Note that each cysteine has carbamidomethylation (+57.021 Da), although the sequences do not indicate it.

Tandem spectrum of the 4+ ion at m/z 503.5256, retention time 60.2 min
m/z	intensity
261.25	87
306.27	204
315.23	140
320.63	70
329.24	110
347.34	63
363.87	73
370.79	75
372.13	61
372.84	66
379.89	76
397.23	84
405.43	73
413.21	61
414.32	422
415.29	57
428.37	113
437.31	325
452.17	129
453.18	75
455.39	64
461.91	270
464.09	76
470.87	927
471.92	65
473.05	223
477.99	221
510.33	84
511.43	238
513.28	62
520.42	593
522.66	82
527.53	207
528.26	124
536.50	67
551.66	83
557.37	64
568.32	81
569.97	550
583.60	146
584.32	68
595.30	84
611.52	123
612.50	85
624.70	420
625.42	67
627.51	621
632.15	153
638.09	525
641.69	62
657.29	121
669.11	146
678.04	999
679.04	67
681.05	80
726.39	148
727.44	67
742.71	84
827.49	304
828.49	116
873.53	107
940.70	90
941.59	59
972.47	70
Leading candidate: VKNWETDVVLTDTLHLK - 0.99
Chemical formula: C91H147N23O28
Matched intensity: 62%
Bonds covered: 13 of 16
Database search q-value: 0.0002
Precursor neutral mass: 2010.073 Da
Fragment ions:
y(12)++: 678.04
y(8)++: 470.87
y(11)++: 627.51
y(9)++: 520.42
y(10)++: 569.97
y(16)+++: 638.09
y(7)++: 414.32
b(7)++: 437.31
y(7)+: 827.49
y(8)-H2O++: 461.91
y(5)++: 306.27
y(6)+: 726.39
b(4)+: 528.26
b(5)+: 657.29
y(7)+ iso1: 828.49
b(5)++: 329.24
b(7)+: 873.53
y(3)+: 397.23
y(15)+++: 595.30
y(4)+: 510.33
y(6)++: 363.87
b(8)+: 972.47
y(6)+ iso1: 727.44
b(9)++: 536.50

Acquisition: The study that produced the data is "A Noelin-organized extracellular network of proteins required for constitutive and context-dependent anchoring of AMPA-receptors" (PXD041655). Species listed for the study: Mus musculus and Rattus norvegicus. Experimental condition: method: Orbitrap Elite, nanoLC-MS/MS, CID top-10, positive; genotype: wild type; treatment: affinity purification with anti-GluA1-4 antibody mix. The proteins underwent trypsin digestion. Precursor fragmentation: CID. Fragment m/z values are accurate only to about 0.5.